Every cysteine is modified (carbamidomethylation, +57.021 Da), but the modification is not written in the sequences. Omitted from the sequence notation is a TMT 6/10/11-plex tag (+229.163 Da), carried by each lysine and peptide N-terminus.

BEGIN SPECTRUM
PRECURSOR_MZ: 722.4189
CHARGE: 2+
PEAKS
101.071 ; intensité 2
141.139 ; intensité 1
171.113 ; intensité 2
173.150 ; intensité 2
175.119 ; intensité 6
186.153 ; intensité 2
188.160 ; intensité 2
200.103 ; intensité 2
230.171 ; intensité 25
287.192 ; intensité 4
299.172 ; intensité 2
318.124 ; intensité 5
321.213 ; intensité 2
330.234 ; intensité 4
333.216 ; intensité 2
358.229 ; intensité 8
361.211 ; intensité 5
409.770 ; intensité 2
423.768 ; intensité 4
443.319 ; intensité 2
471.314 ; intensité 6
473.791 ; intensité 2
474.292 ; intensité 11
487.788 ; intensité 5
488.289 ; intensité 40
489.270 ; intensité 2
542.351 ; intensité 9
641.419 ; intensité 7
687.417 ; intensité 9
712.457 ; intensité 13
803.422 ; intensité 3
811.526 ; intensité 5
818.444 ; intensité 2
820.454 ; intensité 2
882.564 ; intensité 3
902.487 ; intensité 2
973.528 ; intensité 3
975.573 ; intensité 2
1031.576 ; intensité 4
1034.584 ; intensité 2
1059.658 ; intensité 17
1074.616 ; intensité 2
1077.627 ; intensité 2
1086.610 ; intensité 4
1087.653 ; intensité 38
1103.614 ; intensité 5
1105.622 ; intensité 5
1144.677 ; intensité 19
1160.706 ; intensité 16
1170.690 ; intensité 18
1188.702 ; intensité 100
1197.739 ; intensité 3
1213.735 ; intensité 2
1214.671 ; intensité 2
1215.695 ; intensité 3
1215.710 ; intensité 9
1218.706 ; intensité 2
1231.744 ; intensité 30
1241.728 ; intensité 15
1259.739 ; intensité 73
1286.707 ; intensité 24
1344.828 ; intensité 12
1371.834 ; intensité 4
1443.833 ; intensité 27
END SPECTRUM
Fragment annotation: imm(Q) 101.07; y1 175.12; tag ion 230.17; b1 287.19; y2-NH3 318.12; a2 330.23; b2 358.23; a3 443.32; b3 471.31; b4 542.35; b5 641.42; b6 712.46; y7 803.42; b7 811.53; b8 882.56; y8 902.49; y9 973.53; y10 1086.61; prec 1443.83
Plausible peptides:
1. GALAVAVAQVCR (90%)
Modified residues: only the fixed ones
Chemical formula: C59[13C]4H111N18[15N]O17S
Monoisotopic mass: 1442.8231 Da
Error: +0.1 ppm
Matched intensity: 22%
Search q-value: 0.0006
From protein: Pulmonary surfactant-associated protein B (SFTPB, P07988)
Protein positions: 225-236
Measured neutral mass: 1442.823 Da
Order taken from the database: Q9-C11

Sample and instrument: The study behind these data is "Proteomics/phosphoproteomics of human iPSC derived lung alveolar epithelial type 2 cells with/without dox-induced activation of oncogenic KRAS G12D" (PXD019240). The sample analysed here came from Homo sapiens. The sample: strain: iPSC line with NKX2-1 GFP and SFTPC tdTomato reporters; material: iPSC-derived alveolar epithelial type 2 cells; genotype: doxycycline-inducible KRAS G12D in AAVS1; extract: whole proteome; tmt mix: doxycycline vs vehicle. Digestion: trypsin. The peptides were measured on Q Exactive HF-X. Charge deconvolution was applied to those fragments whose charge was readable.